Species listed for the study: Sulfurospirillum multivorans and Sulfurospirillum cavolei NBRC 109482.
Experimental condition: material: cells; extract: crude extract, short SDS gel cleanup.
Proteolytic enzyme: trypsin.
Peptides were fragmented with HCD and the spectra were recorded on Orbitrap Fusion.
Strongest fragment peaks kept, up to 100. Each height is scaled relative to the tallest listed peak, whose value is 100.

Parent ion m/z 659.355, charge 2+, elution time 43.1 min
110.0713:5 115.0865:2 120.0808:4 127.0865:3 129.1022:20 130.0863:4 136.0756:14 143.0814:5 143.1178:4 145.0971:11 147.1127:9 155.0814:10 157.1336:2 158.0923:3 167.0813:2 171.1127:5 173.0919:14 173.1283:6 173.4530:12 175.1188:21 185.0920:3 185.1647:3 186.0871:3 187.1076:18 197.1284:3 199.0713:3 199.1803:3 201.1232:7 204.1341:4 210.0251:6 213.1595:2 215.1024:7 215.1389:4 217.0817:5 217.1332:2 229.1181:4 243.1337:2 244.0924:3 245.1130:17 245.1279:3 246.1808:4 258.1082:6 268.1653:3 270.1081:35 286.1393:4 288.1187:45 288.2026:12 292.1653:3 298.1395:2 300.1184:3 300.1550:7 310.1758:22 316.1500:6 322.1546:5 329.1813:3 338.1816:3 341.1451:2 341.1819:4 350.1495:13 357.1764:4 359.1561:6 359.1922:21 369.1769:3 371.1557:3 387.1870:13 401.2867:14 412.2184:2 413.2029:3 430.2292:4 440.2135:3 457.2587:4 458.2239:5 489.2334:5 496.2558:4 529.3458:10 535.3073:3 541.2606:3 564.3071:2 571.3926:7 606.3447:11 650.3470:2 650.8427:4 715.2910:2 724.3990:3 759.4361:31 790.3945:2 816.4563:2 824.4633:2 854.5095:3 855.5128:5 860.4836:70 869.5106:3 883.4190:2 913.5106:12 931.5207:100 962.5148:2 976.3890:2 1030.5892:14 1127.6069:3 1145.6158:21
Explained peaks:
175.1188,y_1
288.2026,y_2
401.2867,y_3
529.3458,y_4
759.4361,y_6
860.4836,y_7
931.5207,y_8
1030.5892,y_9
1145.6158,y_10
173.0919,b_2
288.1187,b_3
387.1870,b_4
458.2239,b_5
158.0923,y_1-NH3
913.5106,y_8-H2O
457.2587,y_8-H2O 2+
1127.6069,y_10-H2O
564.3071,y_10-H2O 2+
155.0814,b_2-H2O
270.1081,b_3-H2O
369.1769,b_4-H2O
440.2135,b_5-H2O
541.2606,b_6-H2O
145.0971,a_2
359.1922,a_4
430.2292,a_5
650.3470,prec-H2O 2+
650.8427,prec-NH3 2+
143.1178,int(VA-CO)
171.1127,int(VA)
187.1076,int(DV-CO)
199.0713,int(TD-H2O)
215.1024,int(DV)
217.0817,int(TD)
258.1082,int(EQ)
286.1393,int(DVA)
298.1395,int(TDV-H2O)
316.1500,int(TDV)
341.1451,int(TEQ-H2O)
359.1561,int(TEQ)
ID: ATDVATTEQLLR [confident]
PTMs: none; Chemical formula: C55H96N16O21; Monoisotopic mass: 1316.6936 Da; Taxon: Sulfurospirillum multivorans; Measured neutral mass: 1316.695 Da; Residues the ladder does not order: A1-T2, T7-E8